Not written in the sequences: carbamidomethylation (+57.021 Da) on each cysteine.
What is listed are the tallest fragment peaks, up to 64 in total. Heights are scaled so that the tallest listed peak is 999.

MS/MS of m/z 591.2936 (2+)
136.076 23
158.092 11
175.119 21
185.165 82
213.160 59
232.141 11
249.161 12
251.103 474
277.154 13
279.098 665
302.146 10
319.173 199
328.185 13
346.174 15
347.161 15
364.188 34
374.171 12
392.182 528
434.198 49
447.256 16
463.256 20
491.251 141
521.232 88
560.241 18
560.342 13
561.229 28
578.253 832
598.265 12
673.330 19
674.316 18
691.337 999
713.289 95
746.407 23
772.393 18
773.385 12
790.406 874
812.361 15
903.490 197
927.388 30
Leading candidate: DYIVIGSDSGR
How sure: firm
PTMs: none
Molecular formula: C50H80N14O19
Monoisotopic mass: 1180.5724 Da
Bonds covered: 9 of 10
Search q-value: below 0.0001
Observed mass: 1180.573 Da
Marked peaks: 175.119 = y1; 232.141 = y2; 319.173 = y3; 434.198 = y4; 521.232 = y5; 578.253 = y6; 691.337 = y7; 346.174 = y7^2+; 790.406 = y8; 903.490 = y9; 279.098 = b2; 392.182 = b3; 491.251 = b4; 158.092 = y1-17; 302.146 = y3-17; 560.241 = y6-18; 561.229 = y6-17; 673.330 = y7-18; 674.316 = y7-17; 772.393 = y8-18; 773.385 = y8-17; 374.171 = b3-18; 251.103 = a2; 364.188 = a3; 463.256 = a4; 185.165 = int. IV-28; 213.160 = int. IV; 249.161 = int. YI-28; 277.154 = int. YI; 136.076 = Imm-Y

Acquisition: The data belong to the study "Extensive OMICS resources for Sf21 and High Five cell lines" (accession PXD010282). The study's record names Spodoptera frugiperda and Trichoplusia ni. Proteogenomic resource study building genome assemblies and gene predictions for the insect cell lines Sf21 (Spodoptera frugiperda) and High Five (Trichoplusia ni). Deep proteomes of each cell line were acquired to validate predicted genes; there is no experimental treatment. Recorded for this sample: strain: High Five; material: cells; extract: tryptic peptides, high pH reversed-phase prefractionated; method: MaxQuant Andromeda peak list, HCD FTMS. Enzymatic digestion was performed using trypsin. Multiply charged fragments may be listed at their singly charged m/z, since the data were charge-deconvoluted.